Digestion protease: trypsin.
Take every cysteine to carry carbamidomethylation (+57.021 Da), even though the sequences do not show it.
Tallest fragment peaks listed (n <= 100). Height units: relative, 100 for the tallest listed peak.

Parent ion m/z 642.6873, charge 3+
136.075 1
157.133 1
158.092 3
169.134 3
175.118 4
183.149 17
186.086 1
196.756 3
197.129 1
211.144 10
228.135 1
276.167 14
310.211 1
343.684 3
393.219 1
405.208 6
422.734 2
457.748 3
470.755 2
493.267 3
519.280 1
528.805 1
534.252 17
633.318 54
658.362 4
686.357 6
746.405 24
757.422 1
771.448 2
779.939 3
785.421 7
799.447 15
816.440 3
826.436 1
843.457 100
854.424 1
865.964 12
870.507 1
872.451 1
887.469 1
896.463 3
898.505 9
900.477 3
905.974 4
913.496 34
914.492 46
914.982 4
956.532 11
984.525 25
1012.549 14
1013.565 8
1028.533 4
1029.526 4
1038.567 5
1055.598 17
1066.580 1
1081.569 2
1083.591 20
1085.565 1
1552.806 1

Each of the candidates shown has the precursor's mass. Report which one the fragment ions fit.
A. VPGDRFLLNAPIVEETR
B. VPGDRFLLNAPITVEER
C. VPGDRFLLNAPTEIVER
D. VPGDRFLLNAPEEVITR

VPGDRFLLNAPIVEETR, candidate A. Matched b and y ions: 16 for A, 13 for B, 12 for C and 13 for D.

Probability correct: 99%
Explained peaks: 843.46: y7, 633.32: y5, 914.49: y8, 746.41: y6, 1083.59: b10, 534.25: y4, 183.15: int. PI-CO, 1055.60: a10, 1012.55: b9, 276.17: y2, 211.14: int. PI, 898.51: b8, 785.42: b7, 686.36: int. PGDRFL, 405.21: y3, 175.12: y1, 1028.53: y9, 169.13: a2, 457.75: y8^2, 158.09: y1-NH3, 310.21: int. PIV, 826.44: y7-NH3, 197.13: b2, 228.14: int. LN, 186.09: int. NA, 1066.58: b10-NH3, 393.22: b7^2